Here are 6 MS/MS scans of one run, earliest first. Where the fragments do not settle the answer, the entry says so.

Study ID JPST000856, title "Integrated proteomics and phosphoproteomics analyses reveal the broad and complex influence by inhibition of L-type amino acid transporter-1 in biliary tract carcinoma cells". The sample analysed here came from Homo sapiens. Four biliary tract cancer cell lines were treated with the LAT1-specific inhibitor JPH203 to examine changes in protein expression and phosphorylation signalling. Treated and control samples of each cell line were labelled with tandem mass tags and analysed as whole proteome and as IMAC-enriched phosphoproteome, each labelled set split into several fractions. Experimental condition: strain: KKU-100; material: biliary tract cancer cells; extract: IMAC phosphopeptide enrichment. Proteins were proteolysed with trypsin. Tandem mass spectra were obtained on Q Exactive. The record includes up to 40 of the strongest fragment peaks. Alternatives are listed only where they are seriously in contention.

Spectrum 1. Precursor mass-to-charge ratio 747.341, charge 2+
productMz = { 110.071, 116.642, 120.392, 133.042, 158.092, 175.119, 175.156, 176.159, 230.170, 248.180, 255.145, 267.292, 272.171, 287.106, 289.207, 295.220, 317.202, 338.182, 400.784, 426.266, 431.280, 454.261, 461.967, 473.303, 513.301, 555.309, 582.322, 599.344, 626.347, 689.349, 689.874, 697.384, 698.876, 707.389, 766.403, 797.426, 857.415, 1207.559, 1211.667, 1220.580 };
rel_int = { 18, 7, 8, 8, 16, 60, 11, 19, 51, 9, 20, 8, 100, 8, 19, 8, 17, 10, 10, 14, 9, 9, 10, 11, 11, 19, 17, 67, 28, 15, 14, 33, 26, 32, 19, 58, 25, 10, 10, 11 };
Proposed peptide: (+229.16)-SHTAAC(+57.02)PST(+79.97)PR 80%; (+229.16)-SHTAAC(+57.02)PS(+79.97)TPR 15%
The site of the modification is ambiguous.
Protein match: E3 ubiquitin-protein ligase RNF19B (RNF19B, Q6ZMZ0) | Measured neutral mass: 1492.667 Da
Fragment assignments (best match): 272.171: y2, 175.119: y1, 230.170: tag ion, 697.384: b5, 626.347: b4, 857.415: b6, 255.145: y2-NH3, 555.309: b3, 289.207: a1, 110.071: imm H, 317.202: b1, 158.092: y1-NH3, 426.266: a2, 454.261: b2, 133.042: imm C(cam)

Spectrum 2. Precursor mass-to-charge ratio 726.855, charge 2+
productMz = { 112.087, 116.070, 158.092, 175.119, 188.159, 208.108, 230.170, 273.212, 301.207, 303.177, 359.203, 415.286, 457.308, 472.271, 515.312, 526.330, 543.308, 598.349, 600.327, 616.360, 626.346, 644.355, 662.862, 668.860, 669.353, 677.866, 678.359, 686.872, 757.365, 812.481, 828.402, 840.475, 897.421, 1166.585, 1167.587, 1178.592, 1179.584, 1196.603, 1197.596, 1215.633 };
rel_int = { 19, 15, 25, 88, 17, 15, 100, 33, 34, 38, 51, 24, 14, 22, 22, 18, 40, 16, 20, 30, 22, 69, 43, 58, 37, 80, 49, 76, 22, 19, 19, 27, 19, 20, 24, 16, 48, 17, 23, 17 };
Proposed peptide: (+229.16)-AGGGATPVSS(+79.97)PSR 90%; (+229.16)-AGGGATPVS(+79.97)SPSR 5%
The site of the modification is ambiguous.
Protein match: Microtubule cross-linking factor 1 (MTCL1, Q9Y4B5) | Measured neutral mass: 1451.695 Da
Fragment assignments (best match): 230.170: tag ion, 175.119: y1, 677.866: precursor-H3PO4++, 644.355: b6, 359.203: y3, 543.308: b5, 301.207: b1, 273.212: a1, 616.360: a6, 840.475: b8, 158.092: y1-NH3, 626.346: b6-H2O, 472.271: b4, 515.312: a5, 112.087: imm R-NH3, 812.481: a8

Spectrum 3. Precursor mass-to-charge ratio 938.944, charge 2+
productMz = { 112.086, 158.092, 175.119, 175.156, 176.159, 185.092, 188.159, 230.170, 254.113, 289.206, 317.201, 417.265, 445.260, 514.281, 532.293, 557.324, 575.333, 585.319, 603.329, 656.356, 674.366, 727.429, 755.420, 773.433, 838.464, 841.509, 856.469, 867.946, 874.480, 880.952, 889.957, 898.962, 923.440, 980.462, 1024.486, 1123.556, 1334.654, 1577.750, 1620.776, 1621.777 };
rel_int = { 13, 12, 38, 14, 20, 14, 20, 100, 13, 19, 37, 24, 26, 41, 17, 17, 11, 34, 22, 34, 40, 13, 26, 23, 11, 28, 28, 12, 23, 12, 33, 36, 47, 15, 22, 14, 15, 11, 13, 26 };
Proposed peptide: (+229.16)-SQSAAVT(+79.97)PSSTTSSTR 85%
Protein match: Proteasomal ubiquitin receptor ADRM1 (ADRM1, Q16186) | Measured neutral mass: 1875.873 Da
Fragment assignments: 230.170: tag ion, 923.440: y9, 514.281: b3-H2O, 674.366: b5, 175.119: y1, 317.201: b1, 656.356: b5-H2O, 585.319: b4-H2O, 889.957: precursor-H3PO4++, 856.469: b7-H3PO4, 755.420: b6-H2O, 445.260: b2, 417.265: a2, 773.433: b6, 603.329: b4, 289.206: a1, 532.293: b3, 1334.654: y14-H3PO4, 185.092: PS internal, 112.086: imm R-NH3, 158.092: y1-NH3, 575.333: a4

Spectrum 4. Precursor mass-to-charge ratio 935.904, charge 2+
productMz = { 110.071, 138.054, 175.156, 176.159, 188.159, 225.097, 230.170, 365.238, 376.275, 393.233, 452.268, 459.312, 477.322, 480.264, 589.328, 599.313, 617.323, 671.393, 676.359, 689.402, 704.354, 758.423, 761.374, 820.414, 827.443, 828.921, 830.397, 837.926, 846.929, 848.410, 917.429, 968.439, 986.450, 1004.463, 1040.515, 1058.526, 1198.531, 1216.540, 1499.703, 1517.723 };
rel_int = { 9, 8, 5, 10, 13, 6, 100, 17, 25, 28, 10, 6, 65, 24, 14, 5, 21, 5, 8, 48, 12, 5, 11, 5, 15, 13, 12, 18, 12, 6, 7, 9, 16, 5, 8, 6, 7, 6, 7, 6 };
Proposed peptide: (+229.16)-YSHSGSS(+79.97)S(+79.97)PDTK(+229.16) 90%; (+229.16)-YSHSGS(+79.97)SS(+79.97)PDTK(+229.16) 5%
The site of the modification is ambiguous.
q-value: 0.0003 | Protein match: Serine/arginine repetitive matrix protein 2 (SRRM2, Q9UQ35) | Measured neutral mass: 1869.793 Da
Fragment assignments (best match): 230.170: tag ion, 477.322: y2, 689.402: y4, 393.233: b1, 376.275: y1, 480.264: b2, 617.323: b3, 365.238: a1, 589.328: a3, 704.354: b4, 830.397: b6-H2O, 761.374: b5, 452.268: a2, 110.071: imm H, 676.359: a4, 917.429: b7-H3PO4, 225.097: SH internal, 848.410: b6, 459.312: y2-H2O, 820.414: a6, 599.313: b3-H2O, 671.393: y4-H2O, 758.423: y5-H3PO4

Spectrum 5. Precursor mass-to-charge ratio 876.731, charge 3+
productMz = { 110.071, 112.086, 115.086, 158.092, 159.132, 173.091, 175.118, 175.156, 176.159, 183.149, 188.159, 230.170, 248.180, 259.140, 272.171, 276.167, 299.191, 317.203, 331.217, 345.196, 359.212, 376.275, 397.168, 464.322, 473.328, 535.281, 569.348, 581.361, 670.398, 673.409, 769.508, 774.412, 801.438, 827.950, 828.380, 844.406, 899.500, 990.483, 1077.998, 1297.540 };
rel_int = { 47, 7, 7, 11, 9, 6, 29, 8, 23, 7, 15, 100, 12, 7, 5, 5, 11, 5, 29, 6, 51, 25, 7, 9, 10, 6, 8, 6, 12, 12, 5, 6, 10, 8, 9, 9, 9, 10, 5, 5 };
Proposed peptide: (+229.16)-EPLTMHSDREDDTAS(+79.97)VSTATR 80%; (+229.16)-EPLTMHSDREDDT(+79.97)ASVSTATR 15%
The site of the modification is ambiguous.
Protein match: Kin of IRRE-like protein 1 (KIRREL1, Q96J84) | Measured neutral mass: 2627.171 Da
Fragment assignments (best match): 230.170: tag ion, 359.212: b1, 110.071: imm H, 331.217: a1, 175.118: y1, 670.398: b4, 158.092: y1-NH3, 990.483: y10-H3PO4, 801.438: b5, 828.380: b12++, 569.348: b3, 259.140: y2-NH3, 112.086: imm R-NH3, 535.281: y5, 173.091: TA internal, 774.412: y8-H3PO4, 276.167: y2

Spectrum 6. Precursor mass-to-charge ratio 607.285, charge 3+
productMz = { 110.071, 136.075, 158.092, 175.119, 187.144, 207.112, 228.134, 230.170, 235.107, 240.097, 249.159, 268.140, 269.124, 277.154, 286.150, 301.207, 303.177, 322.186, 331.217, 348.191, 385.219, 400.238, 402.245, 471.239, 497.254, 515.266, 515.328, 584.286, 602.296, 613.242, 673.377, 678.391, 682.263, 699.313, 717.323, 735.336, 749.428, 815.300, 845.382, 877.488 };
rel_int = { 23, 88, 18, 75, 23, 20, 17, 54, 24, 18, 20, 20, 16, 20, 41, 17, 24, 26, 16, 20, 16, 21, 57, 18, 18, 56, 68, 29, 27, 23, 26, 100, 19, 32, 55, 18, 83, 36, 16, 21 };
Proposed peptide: (+229.16)-TS(+79.97)DSDQQAYLVQR 95%
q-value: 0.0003 | Protein match: Optineurin (OPTN, Q96CV9) | Measured neutral mass: 1818.833 Da
Fragment assignments: 678.391: y5, 136.075: imm Y, 749.428: y6, 175.119: y1, 515.328: y4, 402.245: y3, 515.266: b3-H3PO4, 717.323: b5-H3PO4, 230.170: tag ion, 286.150: y2-NH3, 815.300: b5, 602.296: b4-H3PO4, 303.177: y2, 235.107: AY internal, 613.242: b3, 400.238: b2-H3PO4, 877.488: y7, 249.159: YL-CO internal, 277.154: YL internal, 207.112: AY-CO internal, 348.191: AYL internal, 682.263: b4-H2O, 158.092: y1-NH3, 228.134: VQ internal, 845.382: b6-H3PO4, 385.219: y3-NH3, 331.217: b1